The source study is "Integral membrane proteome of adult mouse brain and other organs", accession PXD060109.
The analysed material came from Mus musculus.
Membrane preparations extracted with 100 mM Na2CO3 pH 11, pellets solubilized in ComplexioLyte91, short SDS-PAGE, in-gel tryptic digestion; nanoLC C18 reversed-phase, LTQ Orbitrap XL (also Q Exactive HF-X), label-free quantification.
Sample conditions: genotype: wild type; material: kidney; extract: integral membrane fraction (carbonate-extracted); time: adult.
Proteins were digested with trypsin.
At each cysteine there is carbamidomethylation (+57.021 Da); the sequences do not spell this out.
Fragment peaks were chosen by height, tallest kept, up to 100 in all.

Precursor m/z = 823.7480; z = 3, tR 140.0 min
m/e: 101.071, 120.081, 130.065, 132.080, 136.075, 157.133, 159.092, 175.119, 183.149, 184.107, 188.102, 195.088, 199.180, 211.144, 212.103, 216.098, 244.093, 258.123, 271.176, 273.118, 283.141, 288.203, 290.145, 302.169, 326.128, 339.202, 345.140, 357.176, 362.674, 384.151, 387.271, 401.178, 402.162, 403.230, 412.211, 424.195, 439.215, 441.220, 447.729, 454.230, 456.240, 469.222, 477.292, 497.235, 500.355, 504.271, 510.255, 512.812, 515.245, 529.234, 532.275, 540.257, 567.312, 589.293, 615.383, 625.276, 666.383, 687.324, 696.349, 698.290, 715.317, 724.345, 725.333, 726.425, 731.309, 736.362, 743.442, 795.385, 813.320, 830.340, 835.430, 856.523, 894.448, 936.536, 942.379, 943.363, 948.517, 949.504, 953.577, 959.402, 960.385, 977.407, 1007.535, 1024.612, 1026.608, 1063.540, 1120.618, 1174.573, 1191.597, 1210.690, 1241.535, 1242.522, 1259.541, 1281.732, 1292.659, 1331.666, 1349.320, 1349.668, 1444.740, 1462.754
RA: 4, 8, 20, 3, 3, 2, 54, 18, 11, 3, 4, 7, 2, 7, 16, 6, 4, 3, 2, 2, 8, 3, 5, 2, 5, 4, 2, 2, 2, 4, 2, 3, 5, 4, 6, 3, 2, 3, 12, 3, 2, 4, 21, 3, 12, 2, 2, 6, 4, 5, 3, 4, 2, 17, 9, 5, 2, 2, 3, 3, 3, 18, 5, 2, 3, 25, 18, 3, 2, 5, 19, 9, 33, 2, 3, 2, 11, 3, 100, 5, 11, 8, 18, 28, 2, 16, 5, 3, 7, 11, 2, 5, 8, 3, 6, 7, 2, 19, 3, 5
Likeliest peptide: NTGQQWDFPNAWAPLQDLVIR
ID confidence: very high
Mods: none; Elemental formula: C113H165N31O32; Monoisotopic mass: 2468.2237 Da; Precursor error: -0.6 ppm; Matched intensity: 57%; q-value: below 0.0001; Neutral mass: 2468.222 Da; Order not shown by the fragments: N1-T2, P9-N10
Assignments: y8 at 953.577 | immonium W at 159.092 | y9 at 1024.612 | y8²⁺ at 477.292 | y1 at 175.119 | y6 at 743.442 | internal-PN at 212.103 | y4 at 500.355 | y10 at 1210.690 | b8-NH3 at 960.385 | internal-PL-CO at 183.149 | y7 at 856.523 | y5 at 615.383 | internal-PNA at 283.141 | b11 at 1259.541 | immonium F at 120.081 | b8 at 977.407 | internal-PL at 211.144 | b2 at 216.098 | y9²⁺ at 512.812 | b11-NH3 at 1242.522 | b5 at 529.234 | b7 at 830.340 | b8-H2O at 959.402 | internal-PNAW at 469.222 | b4-NH3 at 384.151 | immonium Q at 101.071 | internal-QD at 244.093 | a2 at 188.102 | internal-PNAWA at 540.257 | internal-PLQ at 339.202 | b6-NH3 at 698.290 | internal-PLQD at 454.230 | y2 at 288.203 | internal-AW at 258.123 | b4 at 401.178 | y11 at 1281.732 | b6 at 715.317 | internal-PN-CO at 184.107 | a6 at 687.324 | b3 at 273.118 | y3 at 387.271 | internal-LQD at 357.176 | b11-H2O at 1241.535 | b7-NH3 at 813.320 | internal-PLQDLV at 666.383 | y2-NH3 at 271.176 | internal-PLQDL at 567.312